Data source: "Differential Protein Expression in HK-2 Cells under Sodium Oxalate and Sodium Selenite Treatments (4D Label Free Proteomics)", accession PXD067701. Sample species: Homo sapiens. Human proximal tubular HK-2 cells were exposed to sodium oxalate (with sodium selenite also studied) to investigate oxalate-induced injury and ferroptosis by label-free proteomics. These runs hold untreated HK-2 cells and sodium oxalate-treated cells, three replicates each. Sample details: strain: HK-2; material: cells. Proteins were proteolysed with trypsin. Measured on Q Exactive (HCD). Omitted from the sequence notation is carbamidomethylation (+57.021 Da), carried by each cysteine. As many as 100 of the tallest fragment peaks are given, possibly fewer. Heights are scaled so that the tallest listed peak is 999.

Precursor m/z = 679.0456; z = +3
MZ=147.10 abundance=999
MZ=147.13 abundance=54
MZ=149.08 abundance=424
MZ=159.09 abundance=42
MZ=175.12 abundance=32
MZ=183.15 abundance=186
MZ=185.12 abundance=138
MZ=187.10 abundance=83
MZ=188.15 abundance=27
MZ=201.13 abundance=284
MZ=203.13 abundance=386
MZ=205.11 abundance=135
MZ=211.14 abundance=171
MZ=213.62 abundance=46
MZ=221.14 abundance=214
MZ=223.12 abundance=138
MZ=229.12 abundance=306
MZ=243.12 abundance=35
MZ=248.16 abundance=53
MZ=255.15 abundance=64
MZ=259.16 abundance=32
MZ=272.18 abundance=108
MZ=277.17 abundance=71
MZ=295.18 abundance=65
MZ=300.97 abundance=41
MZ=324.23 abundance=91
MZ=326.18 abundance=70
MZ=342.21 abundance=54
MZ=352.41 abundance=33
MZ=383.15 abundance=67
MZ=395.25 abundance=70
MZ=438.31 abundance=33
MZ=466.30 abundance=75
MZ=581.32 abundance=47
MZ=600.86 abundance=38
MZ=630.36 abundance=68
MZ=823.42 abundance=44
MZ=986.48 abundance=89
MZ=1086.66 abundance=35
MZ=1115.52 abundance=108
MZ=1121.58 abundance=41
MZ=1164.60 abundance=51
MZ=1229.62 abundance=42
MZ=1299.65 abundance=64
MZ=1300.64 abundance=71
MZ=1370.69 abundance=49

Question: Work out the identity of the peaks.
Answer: W immonium (159.09); a2 (201.13); b2 (229.12); y2 (248.16); int LIP (324.23); b3 (342.21); int PIIAA (466.30); y4 (581.32); y6 (823.42); y7 (986.48); y8 (1115.52); y10 (1299.65); y11 (1370.69)

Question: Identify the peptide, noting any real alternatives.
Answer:
* DLIPIIAALEYNQWFTK (prob. 99%)

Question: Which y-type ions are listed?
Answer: y2, y4, y6, y7, y8, y10 and y11.